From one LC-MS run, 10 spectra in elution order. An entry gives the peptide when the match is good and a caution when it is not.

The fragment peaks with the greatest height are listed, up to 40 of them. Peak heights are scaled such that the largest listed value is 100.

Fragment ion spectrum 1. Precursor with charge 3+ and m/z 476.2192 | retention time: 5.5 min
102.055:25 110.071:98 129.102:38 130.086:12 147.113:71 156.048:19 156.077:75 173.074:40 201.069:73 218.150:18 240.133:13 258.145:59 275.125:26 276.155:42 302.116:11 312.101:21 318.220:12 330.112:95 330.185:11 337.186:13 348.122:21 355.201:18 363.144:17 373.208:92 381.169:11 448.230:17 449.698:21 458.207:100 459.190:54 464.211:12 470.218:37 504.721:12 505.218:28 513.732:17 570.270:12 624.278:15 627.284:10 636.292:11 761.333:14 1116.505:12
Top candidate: EGTIQHHGHHHH
ID confidence: very high
Calculated mass: 1425.6399 Da
Bond coverage: 6 of 11
Fragment ions:
110.071 immonium H
156.077 y1
470.218 parent-18(3+)
505.218 y8-17(2+)
275.125 y2-18
102.055 a1
449.698 y7(2+)
513.732 y8(2+)
624.278 y5
761.333 y6
570.270 y9(2+)
1116.505 b10-18
636.292 b11(2+)
381.169 y6(2+)
627.284 b11-18(2+)

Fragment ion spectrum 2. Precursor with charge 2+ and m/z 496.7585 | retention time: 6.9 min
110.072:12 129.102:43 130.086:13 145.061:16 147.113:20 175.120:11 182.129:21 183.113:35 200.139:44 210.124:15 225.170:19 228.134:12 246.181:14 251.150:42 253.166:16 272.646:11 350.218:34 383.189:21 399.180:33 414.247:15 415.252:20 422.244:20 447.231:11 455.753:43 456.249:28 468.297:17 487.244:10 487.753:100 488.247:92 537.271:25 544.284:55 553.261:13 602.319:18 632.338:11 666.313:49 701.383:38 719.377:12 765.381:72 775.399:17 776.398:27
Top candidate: QVVEDM(+15.99)KK
ID confidence: very high
Calculated mass: 991.5008 Da
Bond coverage: 5 of 7
Fragment ions:
487.753 parent-18(2+)
488.247 parent-17(2+)
765.381 y6
666.313 y5
200.139 a2
129.102 y1-18
701.383 y6-64
456.249 b4
537.271 y4
147.113 y1
422.244 y3
602.319 y5-64
210.124 b2-18
553.261 b5-18
130.086 y1-17
228.134 b2

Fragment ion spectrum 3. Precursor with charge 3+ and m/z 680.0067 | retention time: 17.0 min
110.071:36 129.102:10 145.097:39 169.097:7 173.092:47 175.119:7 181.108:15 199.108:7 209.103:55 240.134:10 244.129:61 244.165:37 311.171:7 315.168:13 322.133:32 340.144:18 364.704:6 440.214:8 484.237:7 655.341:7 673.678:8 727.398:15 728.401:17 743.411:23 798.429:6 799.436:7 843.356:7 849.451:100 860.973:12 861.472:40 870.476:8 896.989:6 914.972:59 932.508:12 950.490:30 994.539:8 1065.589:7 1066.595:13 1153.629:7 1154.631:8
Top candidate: QQLGRLGGTGFRLASCDCR
ID confidence: low
Fragment ions:
728.401 b14(2+)
175.119 y1
Likely also present: TAAAPAAAEKSPVAAPESAVPK, 3+, precursor 678.70. Ions: b2 173.092, b3 244.129, y2 244.165, b4 315.168, y7 727.398, y11 1065.589

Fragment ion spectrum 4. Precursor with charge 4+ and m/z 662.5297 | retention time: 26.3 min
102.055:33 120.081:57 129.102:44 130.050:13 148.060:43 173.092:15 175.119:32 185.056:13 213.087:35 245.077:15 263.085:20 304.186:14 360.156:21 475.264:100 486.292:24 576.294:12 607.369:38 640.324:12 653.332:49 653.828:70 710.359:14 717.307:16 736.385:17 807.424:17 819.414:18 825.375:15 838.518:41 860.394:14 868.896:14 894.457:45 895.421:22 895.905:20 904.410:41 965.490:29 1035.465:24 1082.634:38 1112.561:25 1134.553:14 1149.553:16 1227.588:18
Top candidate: KFTAHLDKDFDSEDSAFDAEDDE
ID confidence: high
Calculated mass: 2646.0882 Da
Bond coverage: 6 of 22
Fragment ions:
120.081 immonium F
148.060 y1
904.410 b16(2+)
102.055 immonium E
1035.465 b18(2+)
895.421 b16-18(2+)
263.085 y2
895.905 b16-17(2+)
825.375 b14(2+)
245.077 y2-18
860.394 b15-17(2+)
868.896 b15(2+)
130.050 y1-18

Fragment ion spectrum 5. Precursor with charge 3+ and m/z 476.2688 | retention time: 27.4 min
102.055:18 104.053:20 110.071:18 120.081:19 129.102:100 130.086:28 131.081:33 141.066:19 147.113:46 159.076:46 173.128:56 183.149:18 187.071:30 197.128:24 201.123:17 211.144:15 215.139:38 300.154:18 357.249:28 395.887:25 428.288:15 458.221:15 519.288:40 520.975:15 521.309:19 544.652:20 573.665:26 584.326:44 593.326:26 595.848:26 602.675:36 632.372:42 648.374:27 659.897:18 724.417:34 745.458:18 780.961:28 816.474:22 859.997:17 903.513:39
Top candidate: MKGLDHLLSAVSR
ID confidence: high
Calculated mass: 1425.7762 Da
Bond coverage: 5 of 12
Fragment ions:
584.326 y11(2+)
632.372 y6
519.288 y5
648.374 y12(2+)
104.053 immonium M
110.071 immonium H
745.458 y7

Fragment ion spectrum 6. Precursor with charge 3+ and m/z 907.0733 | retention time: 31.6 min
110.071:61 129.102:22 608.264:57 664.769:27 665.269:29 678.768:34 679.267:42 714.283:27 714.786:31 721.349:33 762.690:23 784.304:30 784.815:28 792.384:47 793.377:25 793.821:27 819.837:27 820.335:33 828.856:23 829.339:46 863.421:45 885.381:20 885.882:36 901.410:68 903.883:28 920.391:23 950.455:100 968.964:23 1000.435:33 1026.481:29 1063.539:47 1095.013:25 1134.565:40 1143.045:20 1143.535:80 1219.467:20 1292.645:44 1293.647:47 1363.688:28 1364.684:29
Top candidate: MSESPHDSYGAGHAGTALSAALGMCAAR
ID confidence: high
Calculated mass: 2718.1949 Da
Bond coverage: 9 of 27
Fragment ions:
950.455 y10
110.071 immonium H
608.264 y6
1293.647 y14 iso1
1063.539 y11
792.384 y8
863.421 y9
1292.645 y14
679.267 b13(2+) iso1
885.882 b18(2+) iso1
678.768 b13(2+)
721.349 y7
820.335 b17-18(2+) iso1
714.786 b14(2+) iso1
1364.684 y15 iso1
1363.688 y15
819.837 b17-18(2+)
714.283 b14(2+)
885.381 b18(2+)
1219.467 b12

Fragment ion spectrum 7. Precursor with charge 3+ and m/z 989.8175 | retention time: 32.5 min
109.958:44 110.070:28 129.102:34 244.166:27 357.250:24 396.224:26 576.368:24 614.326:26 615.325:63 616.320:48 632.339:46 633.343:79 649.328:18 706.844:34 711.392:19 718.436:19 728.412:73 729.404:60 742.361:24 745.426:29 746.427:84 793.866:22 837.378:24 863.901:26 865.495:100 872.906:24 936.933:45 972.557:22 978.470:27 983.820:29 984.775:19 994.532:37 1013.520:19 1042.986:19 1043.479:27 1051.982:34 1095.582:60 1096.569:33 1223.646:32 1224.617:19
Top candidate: EKELDRIEHFDACSAQTEPVFLAYR
ID confidence: high
Calculated mass: 2966.4233 Da
Bond coverage: 10 of 24
Fragment ions:
865.495 y7
1095.582 y9
936.933 b16(2+)
994.532 y8
1051.982 b18(2+)
706.844 b11(2+)
1223.646 y10
983.820 parent-18(3+)
110.070 immonium H
1043.479 b18-17(2+)
863.901 b15-18(2+)
837.378 b14(2+)
742.361 b12(2+)
872.906 b15(2+)
793.866 b13(2+)
1013.520 b8
1042.986 b18-18(2+)
649.328 b10(2+)

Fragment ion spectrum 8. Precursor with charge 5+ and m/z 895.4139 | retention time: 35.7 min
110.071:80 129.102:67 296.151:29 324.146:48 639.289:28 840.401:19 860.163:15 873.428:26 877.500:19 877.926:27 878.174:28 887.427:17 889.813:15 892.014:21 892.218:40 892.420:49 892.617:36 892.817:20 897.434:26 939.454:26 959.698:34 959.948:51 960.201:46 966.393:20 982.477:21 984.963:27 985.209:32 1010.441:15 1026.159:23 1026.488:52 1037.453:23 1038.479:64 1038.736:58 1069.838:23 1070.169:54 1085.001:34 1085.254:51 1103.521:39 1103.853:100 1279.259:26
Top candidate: HWDVTPDDAKTMMEQAVWCPANREYFRGGGYSVHYVTR
ID confidence: low
Fragment ions:
1103.853 y28(3+) iso1
110.071 immonium H
1070.169 y27(3+) iso1
1026.488 y26(3+) iso1
892.420 parent-17(5+) iso2
324.146 b2
892.218 parent-17(5+) iso1
1103.521 y28(3+)
892.617 parent-17(5+) iso3
296.151 a2
639.289 b5
939.454 y24(3+)
1026.159 y26(3+)
1069.838 y27(3+)
1037.453 b9
892.014 parent-17(5+)
982.477 y25(3+)
966.393 b8
887.427 y15-17(2+)

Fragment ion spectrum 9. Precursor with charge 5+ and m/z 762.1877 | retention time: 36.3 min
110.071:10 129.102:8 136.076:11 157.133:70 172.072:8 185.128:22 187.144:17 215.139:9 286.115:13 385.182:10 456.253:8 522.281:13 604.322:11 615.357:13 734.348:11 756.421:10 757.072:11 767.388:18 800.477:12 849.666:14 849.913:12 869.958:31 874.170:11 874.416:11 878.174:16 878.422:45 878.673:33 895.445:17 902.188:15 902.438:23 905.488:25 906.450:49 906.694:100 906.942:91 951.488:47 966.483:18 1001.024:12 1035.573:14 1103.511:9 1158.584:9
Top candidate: AIIDNLLEIRKNHAFGEQNYYFDHPNTIGFTR
ID confidence: low
Fragment ions:
157.133 a2
905.488 y8
185.128 b2
734.348 y12(2+)
136.076 immonium Y
110.071 immonium H
1103.511 y18(2+)
Likely also present: NGNVYPTHGLGPIAQYMNLAR, 3+, precursor 762.72. Ions: b2 172.072, b3 286.115, b4 385.182, y5 604.322, y6 767.388, y7 895.445, y8 966.483

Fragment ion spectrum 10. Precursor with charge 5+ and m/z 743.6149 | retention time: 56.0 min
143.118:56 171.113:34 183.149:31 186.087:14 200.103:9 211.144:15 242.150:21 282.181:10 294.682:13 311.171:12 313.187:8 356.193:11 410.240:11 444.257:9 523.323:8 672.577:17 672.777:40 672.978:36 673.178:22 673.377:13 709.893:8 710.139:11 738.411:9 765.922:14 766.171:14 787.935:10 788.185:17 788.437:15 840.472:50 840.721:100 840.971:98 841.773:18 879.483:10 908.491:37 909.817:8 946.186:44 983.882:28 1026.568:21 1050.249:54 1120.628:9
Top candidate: GIANPIAQILSLSMLLRYSLGEKTAADAIDSAVRR
ID confidence: high
Calculated mass: 3713.0298 Da
Bond coverage: 12 of 34
Fragment ions:
143.118 a2
1050.249 y29(3+)
946.186 y26(3+)
908.491 y25(3+)
171.113 b2
983.882 y27(3+)
242.150 b3
1026.568 y28(3+)
841.773 y23(3+)
294.682 y5(2+)
410.240 PIAQ internal
356.193 b4
282.181 PIA internal
879.483 y24(3+)
444.257 y8(2+)
523.323 PIAQI internal
313.187 IAQ internal

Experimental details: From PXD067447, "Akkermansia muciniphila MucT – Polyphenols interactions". Sample species: Akkermansia muciniphila ATCC BAA-835. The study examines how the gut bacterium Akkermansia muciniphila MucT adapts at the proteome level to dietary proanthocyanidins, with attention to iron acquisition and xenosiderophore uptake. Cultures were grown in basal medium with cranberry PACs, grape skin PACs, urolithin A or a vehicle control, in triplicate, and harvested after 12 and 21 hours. The sample: strain: MucT (ATCC BAA-835); material: cells; medium: basal medium; treatment: vehicle control; time: 21 h. Enzyme: trypsin. Measured on Orbitrap Exploris 480 (HCD).